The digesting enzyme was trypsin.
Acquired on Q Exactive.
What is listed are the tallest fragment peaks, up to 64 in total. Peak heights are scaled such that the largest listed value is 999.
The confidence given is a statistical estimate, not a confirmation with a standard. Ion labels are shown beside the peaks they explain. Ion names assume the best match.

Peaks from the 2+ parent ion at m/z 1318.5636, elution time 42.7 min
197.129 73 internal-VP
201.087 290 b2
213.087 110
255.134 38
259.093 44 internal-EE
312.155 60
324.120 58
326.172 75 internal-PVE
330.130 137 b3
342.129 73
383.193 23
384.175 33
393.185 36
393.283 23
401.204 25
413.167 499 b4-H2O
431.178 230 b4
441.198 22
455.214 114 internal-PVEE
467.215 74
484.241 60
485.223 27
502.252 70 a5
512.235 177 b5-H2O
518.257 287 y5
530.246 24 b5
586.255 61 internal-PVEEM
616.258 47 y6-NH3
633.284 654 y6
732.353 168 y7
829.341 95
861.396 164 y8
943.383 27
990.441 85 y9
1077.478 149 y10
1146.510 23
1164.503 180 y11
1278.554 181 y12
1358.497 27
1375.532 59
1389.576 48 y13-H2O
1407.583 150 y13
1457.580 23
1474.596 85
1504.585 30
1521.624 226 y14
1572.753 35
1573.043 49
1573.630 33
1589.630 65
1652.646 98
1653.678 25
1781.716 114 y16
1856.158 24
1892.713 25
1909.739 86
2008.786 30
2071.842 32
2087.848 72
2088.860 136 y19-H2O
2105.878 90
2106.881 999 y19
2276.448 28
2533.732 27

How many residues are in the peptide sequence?
Residue count: 24.

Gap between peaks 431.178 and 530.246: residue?
The gap equals 99.068 and corresponds to valine (V), which has a residue mass of 99.068.

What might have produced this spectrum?
AEETVPVEEMNENSSEEVN[+0.9840]GNAEK - 98%

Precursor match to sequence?
+1.8 ppm, based on a calculated m/z of 1318.5612.